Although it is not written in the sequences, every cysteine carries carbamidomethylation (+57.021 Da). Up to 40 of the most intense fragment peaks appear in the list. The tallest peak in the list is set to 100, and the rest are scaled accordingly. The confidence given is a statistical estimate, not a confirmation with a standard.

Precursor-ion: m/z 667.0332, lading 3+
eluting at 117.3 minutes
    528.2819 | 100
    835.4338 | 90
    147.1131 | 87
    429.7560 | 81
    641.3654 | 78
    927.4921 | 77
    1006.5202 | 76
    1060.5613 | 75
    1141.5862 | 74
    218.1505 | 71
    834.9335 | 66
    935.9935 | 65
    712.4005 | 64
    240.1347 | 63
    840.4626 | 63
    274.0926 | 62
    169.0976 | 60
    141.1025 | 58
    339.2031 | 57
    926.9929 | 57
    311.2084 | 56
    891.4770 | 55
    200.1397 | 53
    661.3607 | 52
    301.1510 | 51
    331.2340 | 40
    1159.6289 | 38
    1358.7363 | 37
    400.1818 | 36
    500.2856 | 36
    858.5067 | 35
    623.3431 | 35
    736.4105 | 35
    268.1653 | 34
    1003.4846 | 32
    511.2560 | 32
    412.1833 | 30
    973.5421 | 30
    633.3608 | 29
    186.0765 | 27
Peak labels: 147.1131 (y1 +K), 218.1505 (y2 +A), 331.2340 (y3 +I), 858.5067 (y7), 429.7560 (y7^2), 973.5421 (y8 +D), 1060.5613 (y9 +S), 1159.6289 (y10 +V), 1358.7363 (y12 +AQ), 736.4105 (y13^2 +I), 935.9935 (y17^2), 301.1510 (b3 +KGD), 528.2819 (b5 +QV), 641.3654 (b6 +I), 712.4005 (b7 +A), 840.4626 (b8 +Q), 1141.5862 (b11 +VSD), 834.9335 (b15^2), 891.4770 (b16^2 +I), 926.9929 (b17^2 +A), 200.1397 (y2-18), 927.4921 (y17-17^2), 169.0976 (b2-17), 412.1833 (b4-17), 511.2560 (b5-17), 500.2856 (a5), 661.3607 (precursor-17^3), 400.1818 (internal GDQV), 835.4338 (b15^2 iso1)
Peptide: KGDQVIAQVSDERLEIAK
Conf.: 99%
Error: +1.6 ppm
Organism: Helicobacter pylori
Observed mass: 1998.078 Da

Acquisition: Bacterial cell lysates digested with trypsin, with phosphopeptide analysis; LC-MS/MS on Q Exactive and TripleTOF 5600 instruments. The sample: organism: Helicobacter pylori. Proteins were cut into peptides with trypsin.